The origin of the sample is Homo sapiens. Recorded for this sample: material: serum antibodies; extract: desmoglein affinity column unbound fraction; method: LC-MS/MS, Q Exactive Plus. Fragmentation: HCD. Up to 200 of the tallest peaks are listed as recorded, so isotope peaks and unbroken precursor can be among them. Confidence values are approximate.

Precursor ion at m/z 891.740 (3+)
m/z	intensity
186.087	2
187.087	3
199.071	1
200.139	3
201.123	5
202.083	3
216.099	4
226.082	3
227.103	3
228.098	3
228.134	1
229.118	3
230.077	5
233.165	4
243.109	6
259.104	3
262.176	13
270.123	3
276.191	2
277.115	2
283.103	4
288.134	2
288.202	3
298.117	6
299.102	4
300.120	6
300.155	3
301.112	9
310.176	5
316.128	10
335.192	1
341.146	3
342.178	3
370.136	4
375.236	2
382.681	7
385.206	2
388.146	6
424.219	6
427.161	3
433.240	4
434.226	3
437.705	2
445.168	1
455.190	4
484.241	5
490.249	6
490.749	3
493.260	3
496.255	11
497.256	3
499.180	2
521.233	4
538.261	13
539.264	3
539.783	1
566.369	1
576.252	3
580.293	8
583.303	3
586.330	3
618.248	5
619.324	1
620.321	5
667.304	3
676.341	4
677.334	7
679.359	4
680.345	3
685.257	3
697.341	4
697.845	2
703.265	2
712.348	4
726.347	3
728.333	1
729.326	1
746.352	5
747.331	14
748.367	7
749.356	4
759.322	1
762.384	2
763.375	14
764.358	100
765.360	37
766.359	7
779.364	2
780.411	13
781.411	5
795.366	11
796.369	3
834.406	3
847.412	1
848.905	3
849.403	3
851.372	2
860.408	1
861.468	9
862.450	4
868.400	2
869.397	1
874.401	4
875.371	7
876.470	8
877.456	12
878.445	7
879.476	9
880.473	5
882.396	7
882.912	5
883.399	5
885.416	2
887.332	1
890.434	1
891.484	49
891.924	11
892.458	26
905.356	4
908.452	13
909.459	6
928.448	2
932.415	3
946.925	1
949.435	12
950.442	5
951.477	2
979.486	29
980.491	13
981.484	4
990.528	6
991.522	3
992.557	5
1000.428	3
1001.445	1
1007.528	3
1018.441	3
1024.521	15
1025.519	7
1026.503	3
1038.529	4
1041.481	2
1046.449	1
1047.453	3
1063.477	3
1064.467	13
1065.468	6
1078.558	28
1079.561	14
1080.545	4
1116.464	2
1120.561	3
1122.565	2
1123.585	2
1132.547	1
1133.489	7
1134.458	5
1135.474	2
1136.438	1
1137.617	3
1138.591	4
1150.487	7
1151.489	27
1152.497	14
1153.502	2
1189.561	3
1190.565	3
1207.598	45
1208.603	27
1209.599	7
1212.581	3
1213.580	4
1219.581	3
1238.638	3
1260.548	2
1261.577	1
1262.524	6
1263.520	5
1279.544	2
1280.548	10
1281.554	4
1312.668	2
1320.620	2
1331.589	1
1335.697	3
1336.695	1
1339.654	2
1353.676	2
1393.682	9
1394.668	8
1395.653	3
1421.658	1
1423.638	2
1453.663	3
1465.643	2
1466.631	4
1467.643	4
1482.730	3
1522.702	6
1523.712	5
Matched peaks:
y2	310.176
y3	424.219
y4	538.261
y5	667.304
y6	764.358
y6^2	382.681
y8	949.435
y9	1064.467
y10	1151.489
y10^2	576.252
y11	1280.548
y12	1466.631
b4	496.255
b6	680.345
b7	795.366
b8	908.452
b9	979.486
b9^2	490.249
b10	1078.558
b10^2	539.783
b11	1207.598
b12	1393.682
b12^2	697.341
y4-17	521.233
y6-18	746.352
y6-17	747.331
y7-18	874.401
y7-18^2	437.705
y8-17	932.415
y9-18	1046.449
y10-18	1133.489
y10-17	1134.458
y11-18	1262.524
b16-18^2	882.396
b17-17^2	946.925
internal GQ	186.087
internal DI-28	201.123
internal PE	227.103
internal DI	229.118
internal EW-28	288.134
internal EW-18	298.117
internal PSD	300.120
internal DIA	300.155
internal N(+0.98)GQ	301.112
internal EW	316.128
internal PEN	341.146
internal SN(+0.98)GQ	388.146
internal EWE-18	427.161
internal EWE	445.168
internal PENN	455.190
internal PSDIA	484.241
internal PENNY	618.248
b9^2 M+1	490.749
b4 M+1	497.256
y4 M+1	539.264
b12^2 M+1	697.845
y6 M+1	765.360
y6 M+2	766.359
b7 M+1	796.369
b8 M+1	909.459
y8 M+1	950.442
b9 M+1	980.491
y9 M+1	1065.468
b10 M+1	1079.561
y10 M+1	1152.497
y10 M+2	1153.502
b11 M+1	1208.603
b11 M+2	1209.599
y11-18 M+1	1263.520
y11 M+1	1281.554
y12 M+1	1467.643
Leading candidate: KGFYPSDIAVEWESN(+0.98)GQPENNYK (very high)
PTMs: deamidation on N15 | Formula: C120H169N29O41 | Bonds covered: 16 of 22 | Measured neutral mass: 2672.198 Da